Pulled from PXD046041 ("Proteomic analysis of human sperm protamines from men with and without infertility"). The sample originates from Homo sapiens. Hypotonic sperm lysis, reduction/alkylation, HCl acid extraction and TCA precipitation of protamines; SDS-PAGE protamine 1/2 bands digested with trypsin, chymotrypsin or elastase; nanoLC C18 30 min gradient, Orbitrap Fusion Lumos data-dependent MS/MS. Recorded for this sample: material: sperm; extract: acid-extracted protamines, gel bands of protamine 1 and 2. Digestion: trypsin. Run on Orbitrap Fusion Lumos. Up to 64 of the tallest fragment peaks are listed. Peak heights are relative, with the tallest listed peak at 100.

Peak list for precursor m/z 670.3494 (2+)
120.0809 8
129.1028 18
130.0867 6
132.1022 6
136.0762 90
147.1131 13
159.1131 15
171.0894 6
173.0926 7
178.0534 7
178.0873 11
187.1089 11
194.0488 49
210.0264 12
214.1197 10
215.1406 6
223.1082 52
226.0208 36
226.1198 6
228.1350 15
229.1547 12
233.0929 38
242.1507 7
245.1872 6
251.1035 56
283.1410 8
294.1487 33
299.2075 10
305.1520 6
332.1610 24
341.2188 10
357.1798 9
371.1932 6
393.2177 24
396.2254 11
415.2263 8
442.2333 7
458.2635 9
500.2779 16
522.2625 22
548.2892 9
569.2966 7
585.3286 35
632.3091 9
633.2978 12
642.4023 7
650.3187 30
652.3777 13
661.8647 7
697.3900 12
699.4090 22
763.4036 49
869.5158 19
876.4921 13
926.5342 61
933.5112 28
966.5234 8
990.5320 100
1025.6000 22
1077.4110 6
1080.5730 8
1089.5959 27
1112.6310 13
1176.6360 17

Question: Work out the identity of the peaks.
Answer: 990.5320 (y9), 136.0762 (imm Y), 926.5342 (y9-CH4SO), 251.1035 (b2), 223.1082 (a2), 763.4036 (y6), 233.0929 (b2-H2O), 294.1487 (y2), 650.3187 (y5), 933.5112 (y8), 1089.5959 (y10), 332.1610 (b3-H2O), 393.2177 (y3), 699.4090 (y6-CH4SO), 1025.6000 (y10-CH4SO), 522.2625 (y4), 869.5158 (y8-CH4SO), 129.1028 (y1-H2O), 1176.6360 (y11), 228.1350 (GGL internal), 159.1131 (SV-CO internal), 147.1131 (y1), 876.4921 (y7), 1112.6310 (y11-CH4SO), 633.2978 (y5-NH3), 187.1089 (SV internal), 214.1197 (VGG internal), 341.2188 (GGLL internal), 458.2635 (y4-CH4SO), 632.3091 (y5-H2O), 357.1798 (QEV internal), 242.1507 (LQ internal), 130.0867 (y1-NH3), 371.1932 (LQE internal)

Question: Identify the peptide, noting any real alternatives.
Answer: YSVGGLLQEVM(+15.99)K
Est. probability: 99%
Lower-ranked matches: none

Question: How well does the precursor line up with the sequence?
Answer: The calculated m/z comes out at 670.3499, for an error of -0.8 ppm.

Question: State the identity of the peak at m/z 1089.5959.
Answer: The identity of the m/z 1089.5959 peak is y10: the last 10 residues (VGGLLQEVMK), charge 1+.

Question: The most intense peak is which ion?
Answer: m/z 990.5320 represents y9, namely the last 9 residues (GGLLQEVMK), charge 1+.